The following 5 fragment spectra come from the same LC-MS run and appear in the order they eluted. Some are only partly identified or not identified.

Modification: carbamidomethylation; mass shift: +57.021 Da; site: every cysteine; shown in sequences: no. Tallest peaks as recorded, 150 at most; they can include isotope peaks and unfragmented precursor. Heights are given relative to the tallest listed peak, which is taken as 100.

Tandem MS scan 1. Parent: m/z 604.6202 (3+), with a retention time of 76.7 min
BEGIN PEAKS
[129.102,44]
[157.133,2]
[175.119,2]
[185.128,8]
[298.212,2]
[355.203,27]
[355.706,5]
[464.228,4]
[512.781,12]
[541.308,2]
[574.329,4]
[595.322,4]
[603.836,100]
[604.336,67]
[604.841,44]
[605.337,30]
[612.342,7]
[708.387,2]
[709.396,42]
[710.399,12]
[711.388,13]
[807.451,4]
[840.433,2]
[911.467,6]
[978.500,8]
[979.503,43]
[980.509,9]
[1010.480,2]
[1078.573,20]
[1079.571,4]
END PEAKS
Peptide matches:
  LSDNEELDDAPASAHVK isolated at M+1	high
Formula: C75H119N21O31
Explained intensity: 27%
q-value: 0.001
From protein: Dyp-type peroxidase family protein (PP_3248, Q88HV5)
Annotated peaks: 129.102: y1-H2O | 355.203: y7²⁺ | 355.706: y7²⁺ M+1 | 541.308: y5 | 595.322: y6-NH3 | 612.342: y6 | 709.396: y7 | 710.399: y7 M+1 | 1010.480: y10

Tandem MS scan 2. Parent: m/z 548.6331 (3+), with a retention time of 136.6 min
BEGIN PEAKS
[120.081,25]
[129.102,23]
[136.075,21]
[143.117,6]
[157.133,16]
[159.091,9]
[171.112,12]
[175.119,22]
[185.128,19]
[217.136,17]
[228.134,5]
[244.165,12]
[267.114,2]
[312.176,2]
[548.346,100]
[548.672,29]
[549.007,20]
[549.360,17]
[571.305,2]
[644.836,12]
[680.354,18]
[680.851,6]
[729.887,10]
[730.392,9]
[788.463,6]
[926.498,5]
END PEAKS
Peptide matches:
  LAVAFESHQLTTIGR isolated at M+1	high
Formula: C73H119N21O22
Explained intensity: 38%
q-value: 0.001
From protein: Transcriptional regulator, LysR family (PP_3121, Q88I80)
Annotated peaks: 120.081: immonium F | 143.117: int. AV-CO | 157.133: a2 | 171.112: int. AV | 175.119: y1 | 185.128: b2 | 571.305: y10²⁺ | 644.836: y11²⁺ | 680.354: y12²⁺ | 680.851: y12²⁺ M+1 | 729.887: y13²⁺ | 730.392: y13²⁺ M+1 | 788.463: y7

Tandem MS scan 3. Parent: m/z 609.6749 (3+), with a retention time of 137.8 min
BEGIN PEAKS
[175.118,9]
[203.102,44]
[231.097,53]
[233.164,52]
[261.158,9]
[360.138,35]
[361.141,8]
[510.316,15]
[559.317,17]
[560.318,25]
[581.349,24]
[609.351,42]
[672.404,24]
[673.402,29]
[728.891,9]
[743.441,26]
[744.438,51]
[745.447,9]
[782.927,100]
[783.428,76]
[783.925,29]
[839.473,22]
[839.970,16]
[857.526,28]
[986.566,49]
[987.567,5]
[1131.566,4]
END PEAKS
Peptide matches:
  FLANIRETDAIAHVVR isolated at M+2	high
Formula: C81H133N25O23
Explained intensity: 61%
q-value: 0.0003
From protein: Ribosome-binding ATPase YchF (ychF, Q88PX9)
Annotated peaks: 175.118: y1 | 203.102: int. ET-CO | 231.097: int. ET | 233.164: a2 | 261.158: b2 | 510.316: y4 | 559.317: b5 | 560.318: b5 M+1 | 581.349: y5 | 782.927: y14²⁺ | 783.428: y14²⁺ M+1 | 783.925: y14²⁺ M+2 | 839.473: y15²⁺ | 839.970: y15²⁺ M+1 | 1131.566: b10

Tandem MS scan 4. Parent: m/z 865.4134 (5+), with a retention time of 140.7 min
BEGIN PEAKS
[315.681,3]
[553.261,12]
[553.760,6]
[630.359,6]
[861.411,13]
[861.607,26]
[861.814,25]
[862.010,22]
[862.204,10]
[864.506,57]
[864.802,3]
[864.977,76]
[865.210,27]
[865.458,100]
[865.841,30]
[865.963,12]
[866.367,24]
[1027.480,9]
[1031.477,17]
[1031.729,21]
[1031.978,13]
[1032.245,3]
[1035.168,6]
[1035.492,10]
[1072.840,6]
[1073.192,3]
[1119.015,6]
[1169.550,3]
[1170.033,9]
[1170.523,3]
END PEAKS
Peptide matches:
  VVNEHFNHQLSQADILHTYSGVRPLCNDESDN(+0.98)PSAVTR isolated at M+2	very low
  VVNEHFNHQLSQADILHTYSGVRPLCNDESDNPSAVTR isolated at M+3	very low
  VVNEHFNHQLSQADILHTYSGVRPLCN(+0.98)DESDNPSAVTR isolated at M+2	very low
  VVNEHFN(+0.98)HQLSQADILHTYSGVRPLCNDESDNPSAVTR isolated at M+2	very low
The extra dalton could be deamidation or an isotope peak.
Annotated peaks, taking the likeliest candidate: 315.681: y6²⁺ | 553.261: b9²⁺ | 553.760: b9²⁺ M+1 | 630.359: y6 | 861.411: precursor-H2O⁵⁺ | 861.607: precursor-NH3⁵⁺ | 861.814: precursor-NH3⁵⁺ M+1 | 862.010: precursor-NH3⁵⁺ M+2 | 862.204: precursor-NH3⁵⁺ M+3 | 1035.168: y28³⁺ | 1072.840: y29³⁺ | 1170.033: y21²⁺

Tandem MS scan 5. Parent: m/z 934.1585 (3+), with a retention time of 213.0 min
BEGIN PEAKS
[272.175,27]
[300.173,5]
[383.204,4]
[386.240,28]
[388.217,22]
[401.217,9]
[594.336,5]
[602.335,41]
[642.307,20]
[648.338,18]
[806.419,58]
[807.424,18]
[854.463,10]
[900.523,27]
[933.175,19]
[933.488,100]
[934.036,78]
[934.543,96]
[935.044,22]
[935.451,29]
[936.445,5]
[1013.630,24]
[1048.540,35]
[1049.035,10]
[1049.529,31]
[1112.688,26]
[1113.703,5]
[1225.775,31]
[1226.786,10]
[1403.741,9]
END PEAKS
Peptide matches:
  WLTLTSPNDPN(+0.98)GVELLLEPDAHPAAK isolated at M+1	low
  WLTLTSPN(+0.98)DPNGVELLLEPDAHPAAK isolated at M+1	very low
  WLTLTSPNDPNGVELLLEPDAHPAAK isolated at M+2	very low
The extra dalton could be deamidation or an isotope peak.
From protein: VOC domain-containing protein (PP_2573, Q88JS5)
Annotated peaks, taking the likeliest candidate: 272.175: a2 | 300.173: b2 | 383.204: b3-H2O | 386.240: y4 | 401.217: b3 | 594.336: y6 | 806.419: y8 | 807.424: y8 M+1 | 1048.540: y10 | 1049.529: y20²⁺ | 1403.741: y13

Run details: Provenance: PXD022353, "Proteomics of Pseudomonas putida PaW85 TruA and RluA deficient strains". Sampled organism(s): Pseudomonas putida KT2440. Sample details: strain: PaW85 (KT2440 isogenic); material: whole cells; genotype: wild type; medium: M9 glucose + casamino acids; time: mid-log phase. Proteolysis: trypsin. Instrument of acquisition: LTQ Orbitrap XL.